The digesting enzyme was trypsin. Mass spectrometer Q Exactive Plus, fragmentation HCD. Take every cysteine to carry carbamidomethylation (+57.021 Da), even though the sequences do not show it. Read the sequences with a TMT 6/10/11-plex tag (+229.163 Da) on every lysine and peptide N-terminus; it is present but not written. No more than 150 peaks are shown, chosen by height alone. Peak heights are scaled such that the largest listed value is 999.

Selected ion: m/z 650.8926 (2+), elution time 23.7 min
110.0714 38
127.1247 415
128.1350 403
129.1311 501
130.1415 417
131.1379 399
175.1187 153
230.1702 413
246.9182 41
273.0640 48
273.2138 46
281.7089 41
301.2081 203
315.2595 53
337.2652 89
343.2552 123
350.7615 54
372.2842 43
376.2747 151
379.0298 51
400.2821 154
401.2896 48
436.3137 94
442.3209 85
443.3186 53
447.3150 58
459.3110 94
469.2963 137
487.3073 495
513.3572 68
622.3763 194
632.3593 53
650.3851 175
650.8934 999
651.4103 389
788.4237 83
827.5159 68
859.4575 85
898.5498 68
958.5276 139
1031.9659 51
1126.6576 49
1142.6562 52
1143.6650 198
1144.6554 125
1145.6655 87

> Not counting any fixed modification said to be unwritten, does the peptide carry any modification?
No, none to report.

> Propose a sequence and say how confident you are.
LVASVAGAVER
P(correct): 99%

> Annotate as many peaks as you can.
127.1247 reporter; 128.1350 reporter; 129.1311 reporter; 130.1415 reporter; 131.1379 reporter; 175.1187 y1; 230.1702 intact tag; 315.2595 a1; 343.2552 b1; 442.3209 b2; 513.3572 b3; 650.8934 precursor(2+); 788.4237 y8; 827.5159 b7; 859.4575 y9; 898.5498 b8; 958.5276 y10; 1126.6576 b10

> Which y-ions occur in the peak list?
y1, y8, y9 and y10.